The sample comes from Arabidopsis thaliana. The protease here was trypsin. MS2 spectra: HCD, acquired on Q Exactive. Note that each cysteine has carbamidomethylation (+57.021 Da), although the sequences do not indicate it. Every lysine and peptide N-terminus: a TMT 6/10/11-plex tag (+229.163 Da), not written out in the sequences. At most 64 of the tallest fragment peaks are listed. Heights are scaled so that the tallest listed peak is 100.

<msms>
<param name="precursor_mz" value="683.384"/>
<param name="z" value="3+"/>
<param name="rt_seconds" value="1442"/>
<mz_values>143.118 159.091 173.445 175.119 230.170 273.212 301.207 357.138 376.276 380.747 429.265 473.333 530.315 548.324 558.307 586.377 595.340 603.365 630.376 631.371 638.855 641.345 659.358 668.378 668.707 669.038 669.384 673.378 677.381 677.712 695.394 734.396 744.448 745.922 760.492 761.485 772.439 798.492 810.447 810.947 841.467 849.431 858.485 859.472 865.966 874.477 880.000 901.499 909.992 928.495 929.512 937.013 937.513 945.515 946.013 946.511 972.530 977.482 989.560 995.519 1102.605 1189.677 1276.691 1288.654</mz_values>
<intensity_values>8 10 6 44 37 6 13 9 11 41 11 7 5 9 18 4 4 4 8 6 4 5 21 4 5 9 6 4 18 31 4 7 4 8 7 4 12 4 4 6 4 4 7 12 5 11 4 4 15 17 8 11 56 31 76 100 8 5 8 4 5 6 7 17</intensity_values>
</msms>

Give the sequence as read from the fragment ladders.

Precursor: m/z 683.384; charge: 3+; neutral mass: 2047.130 Da.

y ladder (C-terminus first), start = water + proton (19.018):
y1 175.119: +156.101 = R
y? 760.492: +585.373 = an unresolved gap
y? 989.560: +229.068 = perhaps D + N (order unknown)
y? 1189.677: +200.117 = perhaps L/I + S, or T + V (order unknown)
y? 1276.691: +87.014 = S
Last y ion to MH+: 771.45 = an unresolved gap

b ladder from the N-terminus, baseline proton = 1.007:
b1 301.207: +300.200 = A with the terminal +229.16
b2 429.265: +128.058 = Q
b3 558.307: +129.042 = E
b4 659.358: +101.051 = T
b5 772.439: +113.081 = L/I
b6 859.472: +87.033 = S
b7 946.511: +87.039 = S
b? 1288.654: +342.143 = an unresolved gap

b 946.511 plus y 989.560 differs from the neutral mass plus two protons by 113.07 = L/I

Putting the steps together: AQETLSSL[229.068 Da][585.373 Da]R. This is not a full sequence. Leu and Ile weigh the same, so both are written L.

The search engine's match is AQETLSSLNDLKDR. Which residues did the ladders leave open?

The gap of 229.068 is ND, calculated 229.070.
The gap of 585.373 is LK(tmt)D, calculated 585.369.
Peptide mass: 2047.132 Da (calculated).

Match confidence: 0.99
Annotated peaks:
y1+ +R	175.119
y4+ +LKD	760.492
y4++	380.747
y6+ +ND	989.560
y8+ +SL	1189.677
y8++	595.340
y9+ +S	1276.691
y9++	638.855
y10++ +L	695.394
y11++ +T	745.922
y12++ +E	810.447
y13++ +Q	874.477
b1+ +A	301.207
b2+ +Q	429.265
b3+ +E	558.307
b4+ +T	659.358
b5+ +L	772.439
b6+ +S	859.472
b7+ +S	946.511
b10+ +LND	1288.654
b12++ +LK	880.000
b13++ +D	937.513
y3-NH3+	630.376
y5-NH3+	858.485
y6-NH3+	972.530
y13-NH3++	865.966
b4-H2O+	641.345
b6-H2O+	841.467
b7-H2O+	928.495
a1+	273.212
a3+	530.315
a5+	744.448
precursor-H2O+++	677.381
precursor-NH3+++	677.712
int. DLK	586.377
intact tag	230.170
y12++ 13C	810.947